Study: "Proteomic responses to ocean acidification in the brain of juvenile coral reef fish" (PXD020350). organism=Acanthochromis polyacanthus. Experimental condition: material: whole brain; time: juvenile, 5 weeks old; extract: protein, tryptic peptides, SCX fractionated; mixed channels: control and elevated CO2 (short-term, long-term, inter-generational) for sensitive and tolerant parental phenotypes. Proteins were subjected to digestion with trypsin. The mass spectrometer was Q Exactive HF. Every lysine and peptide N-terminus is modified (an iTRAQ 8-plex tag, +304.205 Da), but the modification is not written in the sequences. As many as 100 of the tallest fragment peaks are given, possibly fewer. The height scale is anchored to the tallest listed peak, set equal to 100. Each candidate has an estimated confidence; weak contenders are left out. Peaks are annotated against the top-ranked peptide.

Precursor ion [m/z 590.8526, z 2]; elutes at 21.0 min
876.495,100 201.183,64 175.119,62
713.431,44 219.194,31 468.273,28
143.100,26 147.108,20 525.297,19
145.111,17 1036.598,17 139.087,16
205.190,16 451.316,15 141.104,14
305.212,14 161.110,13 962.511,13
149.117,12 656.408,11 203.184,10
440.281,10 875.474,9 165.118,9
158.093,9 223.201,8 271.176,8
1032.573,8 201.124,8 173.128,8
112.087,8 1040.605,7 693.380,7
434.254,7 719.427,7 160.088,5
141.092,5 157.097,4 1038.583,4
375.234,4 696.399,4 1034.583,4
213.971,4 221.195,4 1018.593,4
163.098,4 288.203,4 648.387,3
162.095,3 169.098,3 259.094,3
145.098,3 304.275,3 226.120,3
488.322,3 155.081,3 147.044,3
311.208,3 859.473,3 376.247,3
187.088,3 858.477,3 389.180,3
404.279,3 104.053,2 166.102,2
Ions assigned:
y1 +R	175.119
y2 +I	288.203
y3 +S	375.234
y4 +L	488.322
y6 +PA	656.408
y7 +G	713.431
b1 +Y	468.273
b2 +G	525.297
b4 +PA	693.380
y1-NH3	158.093
y2-NH3	271.176
y7-NH3	696.399
a1	440.281
GPA internal	226.120
immonium R-NH3	112.087
intact tag	305.212
Suggested sequence: YGPALSIR (prob. 99%)
Formula: C47[13C]7H89N14[15N]O14 | Precursor mass error: -1.0 ppm | Matched intensity: 30% | Cleavages seen: 6 of 7 | Order taken from the database: P3-A4